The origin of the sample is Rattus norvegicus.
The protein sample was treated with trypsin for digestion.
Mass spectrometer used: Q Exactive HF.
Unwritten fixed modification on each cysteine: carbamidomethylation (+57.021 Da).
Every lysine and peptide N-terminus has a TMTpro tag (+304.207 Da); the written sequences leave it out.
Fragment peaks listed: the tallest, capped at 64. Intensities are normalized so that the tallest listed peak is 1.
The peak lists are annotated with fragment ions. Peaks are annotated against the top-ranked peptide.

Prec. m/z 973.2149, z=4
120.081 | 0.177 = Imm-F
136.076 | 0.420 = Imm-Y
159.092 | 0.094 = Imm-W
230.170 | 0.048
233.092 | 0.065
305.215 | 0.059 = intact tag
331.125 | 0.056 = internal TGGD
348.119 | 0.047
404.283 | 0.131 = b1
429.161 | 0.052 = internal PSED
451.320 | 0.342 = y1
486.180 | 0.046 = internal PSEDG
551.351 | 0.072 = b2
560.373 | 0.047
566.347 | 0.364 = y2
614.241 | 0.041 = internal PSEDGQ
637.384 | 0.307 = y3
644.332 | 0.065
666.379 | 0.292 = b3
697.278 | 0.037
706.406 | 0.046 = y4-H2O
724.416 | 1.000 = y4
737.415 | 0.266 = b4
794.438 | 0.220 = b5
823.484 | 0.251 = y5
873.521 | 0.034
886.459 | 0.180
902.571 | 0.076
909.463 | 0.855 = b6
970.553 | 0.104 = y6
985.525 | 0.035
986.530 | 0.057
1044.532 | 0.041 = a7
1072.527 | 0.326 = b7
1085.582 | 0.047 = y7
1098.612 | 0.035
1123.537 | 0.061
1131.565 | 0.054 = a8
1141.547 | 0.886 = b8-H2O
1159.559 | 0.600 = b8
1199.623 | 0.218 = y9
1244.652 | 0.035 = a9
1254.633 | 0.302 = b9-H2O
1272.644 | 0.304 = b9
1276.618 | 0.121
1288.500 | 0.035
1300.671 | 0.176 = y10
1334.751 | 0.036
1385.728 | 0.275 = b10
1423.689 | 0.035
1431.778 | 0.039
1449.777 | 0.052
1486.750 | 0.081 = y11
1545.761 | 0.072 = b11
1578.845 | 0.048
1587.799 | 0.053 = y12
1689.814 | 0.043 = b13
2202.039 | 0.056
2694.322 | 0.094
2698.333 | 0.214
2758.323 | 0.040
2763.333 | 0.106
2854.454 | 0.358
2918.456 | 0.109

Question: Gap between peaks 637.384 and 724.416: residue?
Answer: The gap is 87.032, which matches serine (S), residue mass 87.032.

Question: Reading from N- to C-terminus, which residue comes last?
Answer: Lysine, written K.

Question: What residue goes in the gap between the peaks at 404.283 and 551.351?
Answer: The interval measures 147.068 and matches phenylalanine (F), residue mass 147.068.

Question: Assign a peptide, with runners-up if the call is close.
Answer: VFDAGDYSLLCSGPSEDGQTWTGGDFVSADK 99%

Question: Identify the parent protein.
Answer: WD repeat-containing protein 7 (Wdr7, Q9ERH3), residues 240 to 270.

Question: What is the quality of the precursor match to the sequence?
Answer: Theory gives m/z 973.2144; the error is then +0.5 ppm.

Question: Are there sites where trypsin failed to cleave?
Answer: No missed cleavages.